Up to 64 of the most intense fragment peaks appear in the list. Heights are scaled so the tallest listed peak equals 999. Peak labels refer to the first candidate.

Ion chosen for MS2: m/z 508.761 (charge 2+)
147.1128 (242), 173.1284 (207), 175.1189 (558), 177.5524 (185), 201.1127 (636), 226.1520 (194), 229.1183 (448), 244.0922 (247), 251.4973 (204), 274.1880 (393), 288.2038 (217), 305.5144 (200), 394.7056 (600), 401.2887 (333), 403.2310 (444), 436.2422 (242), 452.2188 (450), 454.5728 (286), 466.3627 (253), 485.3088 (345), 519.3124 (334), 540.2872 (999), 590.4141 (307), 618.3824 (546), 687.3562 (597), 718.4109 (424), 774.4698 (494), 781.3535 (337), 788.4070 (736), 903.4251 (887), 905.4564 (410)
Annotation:
y1	175.12
y2	274.19
y3	403.23
y4	540.29
y5	687.36
y6	788.41
y6²⁺	394.71
y7	903.43
y7²⁺	452.22
b2	229.12
Match: LDTFHEVR
Reliability: very high, 99%
Theoretical neutral mass: 1015.5087 Da; Intensity explained: 48%; Bonds covered: 7 of 7; Observed mass: 1015.507 Da

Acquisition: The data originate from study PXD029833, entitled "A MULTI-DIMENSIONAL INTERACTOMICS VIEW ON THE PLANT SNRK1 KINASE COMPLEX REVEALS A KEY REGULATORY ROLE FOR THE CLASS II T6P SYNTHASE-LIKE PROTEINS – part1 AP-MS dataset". The origin of the sample is Arabidopsis thaliana. Enzyme used for proteolysis: trypsin.